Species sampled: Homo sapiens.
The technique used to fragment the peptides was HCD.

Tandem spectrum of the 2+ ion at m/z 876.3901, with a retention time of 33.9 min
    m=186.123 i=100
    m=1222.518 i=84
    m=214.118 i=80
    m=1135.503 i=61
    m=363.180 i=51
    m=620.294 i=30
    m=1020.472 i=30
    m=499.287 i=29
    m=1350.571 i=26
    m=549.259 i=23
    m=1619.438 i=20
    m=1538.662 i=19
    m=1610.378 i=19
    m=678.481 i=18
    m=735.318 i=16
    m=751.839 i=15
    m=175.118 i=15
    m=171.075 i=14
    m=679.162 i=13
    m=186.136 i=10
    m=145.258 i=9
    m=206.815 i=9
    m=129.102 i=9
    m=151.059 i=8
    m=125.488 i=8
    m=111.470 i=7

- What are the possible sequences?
    NVSTQSN[+0.9840]GSQQAWGMR | almost certain, 98%

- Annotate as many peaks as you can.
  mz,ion
175.118,y1
186.123,a2
214.118,b2
363.180,y3
549.259,y4
620.294,y5
1020.472,y9
1135.503,y10
1222.518,y11
1350.571,y12
1538.662,y14